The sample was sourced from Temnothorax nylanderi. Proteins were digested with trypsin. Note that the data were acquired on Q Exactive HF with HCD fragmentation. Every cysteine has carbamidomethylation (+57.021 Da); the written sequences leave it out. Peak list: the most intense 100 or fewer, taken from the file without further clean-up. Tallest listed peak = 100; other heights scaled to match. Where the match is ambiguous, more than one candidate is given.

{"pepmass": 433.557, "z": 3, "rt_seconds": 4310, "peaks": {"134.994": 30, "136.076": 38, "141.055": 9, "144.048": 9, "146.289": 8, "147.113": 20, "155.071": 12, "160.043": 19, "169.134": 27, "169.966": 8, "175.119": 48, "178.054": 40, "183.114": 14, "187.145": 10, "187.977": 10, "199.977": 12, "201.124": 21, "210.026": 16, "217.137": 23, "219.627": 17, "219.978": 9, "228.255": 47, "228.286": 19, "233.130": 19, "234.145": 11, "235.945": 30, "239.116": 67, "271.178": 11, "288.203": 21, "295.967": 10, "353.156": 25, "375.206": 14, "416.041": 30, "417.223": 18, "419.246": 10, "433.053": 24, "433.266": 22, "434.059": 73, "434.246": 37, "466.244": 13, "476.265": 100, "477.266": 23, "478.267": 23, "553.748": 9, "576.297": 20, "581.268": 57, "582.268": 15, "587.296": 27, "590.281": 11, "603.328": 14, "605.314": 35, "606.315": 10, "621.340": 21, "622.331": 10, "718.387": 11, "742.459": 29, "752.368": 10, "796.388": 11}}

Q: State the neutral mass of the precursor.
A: The neutral mass is 1297.649 Da, from (m/z − 1.00728) × 3.

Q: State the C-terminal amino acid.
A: R, arginine.

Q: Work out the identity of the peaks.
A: y_1 +R 175.12, y_2 +L 288.20, y_3 +M 419.25, y_4 +G 476.27, y_5 +E 605.31, y_6 +L 718.39, b_2 +TH 239.12, b_3 +N 353.16, b_4 +I 466.24, b_5 +D 581.27, y_2-NH3 271.18, y_5-H2O 587.30, y_4 M+1 477.27, b_5 M+1 582.27, y_5 M+1 606.32

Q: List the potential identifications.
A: THNIDLEGMLR
Reliability: 0.99

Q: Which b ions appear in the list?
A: b2, b3, b4 and b5.